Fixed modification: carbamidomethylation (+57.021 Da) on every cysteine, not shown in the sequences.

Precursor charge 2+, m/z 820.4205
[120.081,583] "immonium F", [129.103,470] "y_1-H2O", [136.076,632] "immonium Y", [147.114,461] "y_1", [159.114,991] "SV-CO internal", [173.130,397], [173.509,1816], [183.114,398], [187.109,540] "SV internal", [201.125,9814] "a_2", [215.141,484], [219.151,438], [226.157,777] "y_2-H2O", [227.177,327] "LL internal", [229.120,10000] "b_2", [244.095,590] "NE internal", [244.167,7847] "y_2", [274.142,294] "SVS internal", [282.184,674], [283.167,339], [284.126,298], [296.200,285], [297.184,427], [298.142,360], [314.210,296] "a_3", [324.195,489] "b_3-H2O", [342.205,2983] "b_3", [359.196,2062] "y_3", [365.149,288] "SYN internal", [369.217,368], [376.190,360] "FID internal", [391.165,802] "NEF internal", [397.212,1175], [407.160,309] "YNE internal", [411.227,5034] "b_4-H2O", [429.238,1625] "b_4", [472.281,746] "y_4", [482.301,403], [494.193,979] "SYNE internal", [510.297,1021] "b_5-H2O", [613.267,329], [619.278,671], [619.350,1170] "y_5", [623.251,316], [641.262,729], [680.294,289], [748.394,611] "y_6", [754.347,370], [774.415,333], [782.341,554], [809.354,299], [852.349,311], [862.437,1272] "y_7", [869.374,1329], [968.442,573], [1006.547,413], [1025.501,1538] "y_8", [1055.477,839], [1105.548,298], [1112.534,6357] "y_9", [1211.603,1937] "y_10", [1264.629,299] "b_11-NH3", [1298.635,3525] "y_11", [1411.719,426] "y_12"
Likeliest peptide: DLLSVSYNEFIDPK
How sure: 0.99
Theoretical neutral mass: 1638.8141 Da | Error: +7.5 ppm | Matched intensity: 81% | Bonds covered: 12 of 13 | Measured neutral mass: 1638.826 Da

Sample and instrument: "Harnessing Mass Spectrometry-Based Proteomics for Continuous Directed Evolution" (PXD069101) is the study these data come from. Material from Saccharomyces cerevisiae was analysed. Recorded for this sample: method: nano C18 LC, Orbitrap Fusion DDA, label-free. Proteolytic enzyme: trypsin. The technique used to fragment the peptides was HCD.